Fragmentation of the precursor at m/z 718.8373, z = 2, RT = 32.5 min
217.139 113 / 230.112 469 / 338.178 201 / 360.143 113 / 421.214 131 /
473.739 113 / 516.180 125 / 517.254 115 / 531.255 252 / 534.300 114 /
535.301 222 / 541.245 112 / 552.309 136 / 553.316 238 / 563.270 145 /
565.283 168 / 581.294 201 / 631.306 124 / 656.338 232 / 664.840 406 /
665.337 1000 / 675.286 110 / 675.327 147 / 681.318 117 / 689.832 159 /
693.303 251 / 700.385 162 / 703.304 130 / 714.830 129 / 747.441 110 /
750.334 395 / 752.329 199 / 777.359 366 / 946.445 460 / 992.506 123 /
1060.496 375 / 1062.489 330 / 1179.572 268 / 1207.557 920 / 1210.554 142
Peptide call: NGPVHGMGPVGGFPN
Estimated confidence: favoured, 75%
Precursor neutral mass: 1435.660 Da
Labelled peaks: 230.112 [y2] | 693.303 [b7] | 750.334 [b8] | 946.445 [b10] | 473.739 [b10++] | 1060.496 [b12] | 1207.557 [b13] | 675.286 [b7-H2O]

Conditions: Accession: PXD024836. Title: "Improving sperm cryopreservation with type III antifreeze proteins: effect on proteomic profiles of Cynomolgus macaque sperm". Sample details: organism: Macaca fascicularis; material: sperm. The proteins had been digested by trypsin. Instrument for these spectra: timsTOF Pro.